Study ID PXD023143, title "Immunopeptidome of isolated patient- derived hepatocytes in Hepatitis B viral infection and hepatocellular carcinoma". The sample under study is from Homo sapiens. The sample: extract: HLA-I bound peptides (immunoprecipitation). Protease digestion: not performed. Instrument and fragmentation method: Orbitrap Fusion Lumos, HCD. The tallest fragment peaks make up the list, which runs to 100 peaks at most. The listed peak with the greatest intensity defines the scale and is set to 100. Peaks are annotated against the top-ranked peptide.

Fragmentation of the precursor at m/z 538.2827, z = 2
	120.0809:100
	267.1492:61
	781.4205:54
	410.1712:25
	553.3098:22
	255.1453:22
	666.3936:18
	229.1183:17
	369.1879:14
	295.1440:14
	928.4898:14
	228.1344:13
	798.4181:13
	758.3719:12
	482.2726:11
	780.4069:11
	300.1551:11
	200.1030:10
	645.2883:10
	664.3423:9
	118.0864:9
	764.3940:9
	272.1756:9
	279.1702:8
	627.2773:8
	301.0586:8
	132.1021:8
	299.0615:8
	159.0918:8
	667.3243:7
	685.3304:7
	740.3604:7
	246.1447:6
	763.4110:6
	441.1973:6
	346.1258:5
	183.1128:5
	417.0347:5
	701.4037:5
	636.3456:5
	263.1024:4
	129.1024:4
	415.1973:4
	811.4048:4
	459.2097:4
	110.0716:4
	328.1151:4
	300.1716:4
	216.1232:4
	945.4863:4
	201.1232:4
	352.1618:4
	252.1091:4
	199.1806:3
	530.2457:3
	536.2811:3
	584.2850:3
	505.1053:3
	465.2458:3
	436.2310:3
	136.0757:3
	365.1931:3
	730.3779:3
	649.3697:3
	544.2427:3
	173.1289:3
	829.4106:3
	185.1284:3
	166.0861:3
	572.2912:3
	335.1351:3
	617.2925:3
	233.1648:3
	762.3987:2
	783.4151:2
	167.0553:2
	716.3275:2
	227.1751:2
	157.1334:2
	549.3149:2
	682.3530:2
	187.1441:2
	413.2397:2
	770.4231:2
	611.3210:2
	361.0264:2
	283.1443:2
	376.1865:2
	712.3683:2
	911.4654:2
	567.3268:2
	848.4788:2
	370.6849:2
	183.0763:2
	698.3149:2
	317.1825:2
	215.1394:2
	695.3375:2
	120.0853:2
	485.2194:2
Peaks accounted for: 120.08 [F immonium] | 267.15 [a2] | 781.42 [y7] | 410.17 [b3] | 553.31 [y5] | 255.15 [y2] | 666.39 [y6] | 229.12 [DL internal] | 369.19 [y3] | 295.14 [b2] | 928.49 [y8] | 228.13 [LN internal] | 482.27 [y4] | 300.16 [DLA internal] | 118.09 [y1] | 764.39 [y7-NH3] | 763.41 [y7-H2O] | 263.10 [FD internal] | 110.07 [H immonium] | 201.12 [DL-CO internal] | 352.16 [y3-NH3] | 252.11 [NH internal] | 536.28 [y5-NH3] | 465.25 [y4-NH3] | 436.23 [ALNH internal] | 365.19 [LNH internal] | 649.37 [y6-NH3] | 185.13 [LA internal] | 157.13 [LA-CO internal] | 413.24 [DLAL internal] | 376.19 [FDL internal] | 911.47 [y8-NH3]
Leading candidate: FFDLALNHV
Confidence: high
Formula: C52H74N12O13; Monoisotopic mass: 1074.5498 Da; Error: +0.9 ppm; Bond coverage: 8 of 8; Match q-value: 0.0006; Source protein: Signal recognition particle subunit SRP68 (SRP68, Q9UHB9); Position in protein: 590-598; Order not shown by the fragments: none
Probable second peptide in the scan: WLDETLAQV/2 at m/z 537.78, with 246.14 [y2] | 300.17 [b2] | 317.18 [y3] | 415.20 [b3] | 544.24 [b4] | 645.29 [b5] | 758.37 [b6] | 829.41 [b7]